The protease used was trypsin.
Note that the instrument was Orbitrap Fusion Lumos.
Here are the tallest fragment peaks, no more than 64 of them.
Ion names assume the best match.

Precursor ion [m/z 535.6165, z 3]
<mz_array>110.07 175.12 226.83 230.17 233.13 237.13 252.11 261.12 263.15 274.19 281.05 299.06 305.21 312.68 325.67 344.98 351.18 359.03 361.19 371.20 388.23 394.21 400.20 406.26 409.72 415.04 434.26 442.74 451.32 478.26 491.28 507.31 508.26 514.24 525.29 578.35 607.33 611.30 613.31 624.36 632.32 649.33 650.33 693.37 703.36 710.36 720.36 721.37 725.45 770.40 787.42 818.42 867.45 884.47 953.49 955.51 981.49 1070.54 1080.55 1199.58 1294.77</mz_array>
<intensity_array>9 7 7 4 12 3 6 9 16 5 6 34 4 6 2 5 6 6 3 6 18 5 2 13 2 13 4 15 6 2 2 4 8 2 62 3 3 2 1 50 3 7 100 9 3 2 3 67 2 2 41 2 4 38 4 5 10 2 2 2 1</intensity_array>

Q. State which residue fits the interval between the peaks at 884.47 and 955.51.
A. Observed 71.04, residue mass 71.04, matched to alanine (A).

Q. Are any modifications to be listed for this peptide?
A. Yes, as follows: a TMTpro tag on the N-terminus.

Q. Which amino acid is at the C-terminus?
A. Residue: arginine (R).

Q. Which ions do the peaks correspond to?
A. [(175.12, "y1"), (274.19, "y2"), (388.23, "y3"), (525.29, "y4"), (263.15, "y4^2+"), (624.36, "y5"), (312.68, "y5^2+"), (787.42, "y6"), (394.21, "y6^2+"), (884.47, "y7"), (442.74, "y7^2+"), (955.51, "y8"), (478.26, "y8^2+"), (1070.54, "y9"), (1199.58, "y10"), (406.26, "b1"), (650.33, "b3"), (721.37, "b4"), (818.42, "b5"), (981.49, "b6"), (1080.55, "b7"), (371.20, "y3-NH3"), (508.26, "y4-NH3"), (607.33, "y5-NH3"), (770.40, "y6-NH3"), (867.45, "y7-NH3"), (632.32, "b3-H2O"), (703.36, "b4-H2O"), (507.31, "a2"), (693.37, "a4"), (953.49, "a6"), (233.13, "int. PY-CO"), (237.13, "int. VH"), (252.11, "int. HN"), (261.12, "int. PY"), (351.18, "int. VHN"), (400.20, "int. YVH"), (514.24, "int. YVHN"), (611.30, "int. PYVHN"), (710.36, "int. PYVHNV"), (110.07, "imm H"), (305.21, "intact tag")]

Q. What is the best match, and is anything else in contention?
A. (tmtpro)-TEDAPYVHNVR - 99%

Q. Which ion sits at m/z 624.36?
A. m/z 624.36, ion y5, the last 5 residues (VHNVR), charge 1+.